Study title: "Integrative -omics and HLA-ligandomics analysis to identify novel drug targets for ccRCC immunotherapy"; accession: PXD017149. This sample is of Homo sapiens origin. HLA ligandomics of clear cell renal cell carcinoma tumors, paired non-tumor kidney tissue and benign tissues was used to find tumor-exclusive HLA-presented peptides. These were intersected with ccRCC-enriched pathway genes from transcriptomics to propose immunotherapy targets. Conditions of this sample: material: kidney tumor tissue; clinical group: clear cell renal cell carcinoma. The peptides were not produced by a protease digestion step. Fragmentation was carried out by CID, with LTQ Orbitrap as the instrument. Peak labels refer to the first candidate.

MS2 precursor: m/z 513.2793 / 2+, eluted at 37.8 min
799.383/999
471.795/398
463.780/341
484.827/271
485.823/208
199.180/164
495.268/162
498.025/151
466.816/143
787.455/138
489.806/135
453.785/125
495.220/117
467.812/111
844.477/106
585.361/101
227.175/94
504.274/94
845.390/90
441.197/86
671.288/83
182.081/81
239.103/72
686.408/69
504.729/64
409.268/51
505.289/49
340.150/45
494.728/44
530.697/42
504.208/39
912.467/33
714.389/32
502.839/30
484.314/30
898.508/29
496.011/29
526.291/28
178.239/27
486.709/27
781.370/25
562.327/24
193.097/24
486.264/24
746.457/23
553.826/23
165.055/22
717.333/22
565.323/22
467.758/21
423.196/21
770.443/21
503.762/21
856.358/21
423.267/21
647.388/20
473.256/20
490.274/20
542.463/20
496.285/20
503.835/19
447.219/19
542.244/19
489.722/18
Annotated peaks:
* 182.08 = y1
* 239.10 = y2
* 340.15 = y3
* 441.20 = y4
* 542.24 = y5
* 671.29 = y6
* 799.38 = y7
* 912.47 = y8
* 227.18 = b2
* 484.31 = b4
* 585.36 = b5
* 686.41 = b6
* 787.46 = b7
* 844.48 = b8
* 781.37 = y7-H2O
* 199.18 = a2
* 504.27 = precursor-H2O++
Likeliest peptide: LIKETTTGY
ID confidence: 0.99
Mods: none
Calculated mass: 1024.5441 Da
Intensity explained: 41%
Bond coverage: 8 of 8
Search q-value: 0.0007
Protein: Lamina-associated polypeptide 2, isoform alpha (TMPO, P42166)
Position in protein: 313-321
Taxon: Homo sapiens
Order not shown by the fragments: none